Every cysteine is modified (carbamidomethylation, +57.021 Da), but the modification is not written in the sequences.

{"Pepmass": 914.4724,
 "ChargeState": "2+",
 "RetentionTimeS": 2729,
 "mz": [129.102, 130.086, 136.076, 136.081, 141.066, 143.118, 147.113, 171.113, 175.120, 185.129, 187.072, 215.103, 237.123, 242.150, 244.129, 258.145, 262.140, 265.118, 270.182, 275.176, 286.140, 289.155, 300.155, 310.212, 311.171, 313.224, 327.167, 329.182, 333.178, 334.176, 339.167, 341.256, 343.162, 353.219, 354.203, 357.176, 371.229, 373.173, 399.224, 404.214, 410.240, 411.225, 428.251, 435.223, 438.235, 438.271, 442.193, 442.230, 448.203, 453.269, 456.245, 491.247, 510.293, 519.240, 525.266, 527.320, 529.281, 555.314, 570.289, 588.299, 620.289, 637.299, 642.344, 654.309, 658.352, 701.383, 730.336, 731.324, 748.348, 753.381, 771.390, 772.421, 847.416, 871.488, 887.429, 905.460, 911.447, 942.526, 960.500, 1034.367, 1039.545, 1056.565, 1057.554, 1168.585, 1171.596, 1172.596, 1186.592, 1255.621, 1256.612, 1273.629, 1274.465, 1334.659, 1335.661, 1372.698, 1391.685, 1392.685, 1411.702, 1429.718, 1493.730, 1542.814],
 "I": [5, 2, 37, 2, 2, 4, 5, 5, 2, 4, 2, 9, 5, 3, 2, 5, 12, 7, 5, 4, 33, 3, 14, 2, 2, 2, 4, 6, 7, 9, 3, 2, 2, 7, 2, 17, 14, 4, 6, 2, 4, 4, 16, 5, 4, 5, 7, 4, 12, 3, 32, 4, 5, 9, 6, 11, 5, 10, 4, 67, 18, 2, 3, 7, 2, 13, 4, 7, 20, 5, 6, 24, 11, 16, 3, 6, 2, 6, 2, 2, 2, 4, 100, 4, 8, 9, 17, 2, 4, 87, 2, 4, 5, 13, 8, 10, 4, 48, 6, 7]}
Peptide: VN(deam)ALGVSEPLVQTAGEDK
Estimated confidence: 98%
Could also be: none
Mods: deamidation on N2; Molecular formula: C78H130N20O30; Precursor mass error: +2.2 ppm; Explained intensity: 65%; Backbone bonds with an ion: 15 of 17; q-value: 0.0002; Species: Synechocystis sp.; Observed mass: 1826.930 Da; Order taken from the database: V1-N2, G15-E16
Fragment annotation: 147.11 [y(1) +K], 262.14 [y(2) +D], 448.20 [y(4) +GE], 519.24 [y(5) +A], 620.29 [y(6) +T], 748.35 [y(7) +Q], 847.42 [y(8) +V], 960.50 [y(9) +L], 1057.55 [y(10) +P], 529.28 [y(10)++], 1186.59 [y(11) +E], 1273.63 [y(12) +S], 1372.70 [y(13) +V], 1429.72 [y(14) +G], 1542.81 [y(15) +L], 215.10 [b(2) +VN(deam)], 286.14 [b(3) +A], 399.22 [b(4) +L], 456.25 [b(5) +G], 555.31 [b(6) +V], 642.34 [b(7) +S], 771.39 [b(8) +E], 129.10 [y(1)-H2O], 130.09 [y(1)-NH3], 244.13 [y(2)-H2O], 373.17 [y(3)-H2O], 730.34 [y(7)-H2O], 731.32 [y(7)-NH3], 1039.55 [y(10)-H2O], 1168.59 [y(11)-H2O], 1255.62 [y(12)-H2O], 1256.61 [y(12)-NH3], 1411.70 [y(14)-H2O], 438.24 [b(5)-H2O], 753.38 [b(8)-H2O], 258.15 [a(3)], 371.23 [a(4)], 428.25 [a(5)], 527.32 [a(6)], 905.46 [precursor-H2O++], 143.12 [int. LG-CO], 171.11 [int. LG], 185.13 [int. AL], 187.07 [int. N(deam)A], 242.15 [int. ALG], 270.18 [int. LGV], 300.16 [int. N(deam)AL], 310.21 [int. PLV], 311.17 [int. VQT-H2O], 329.18 [int. VQT], 357.18 [int. N(deam)ALG], 438.27 [int. PLVQ]

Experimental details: Sampled organism(s): Synechocystis sp. PCC 6803 substr. GT-I. Protease for the digest: trypsin. Run on Q Exactive HF, fragmented with HCD.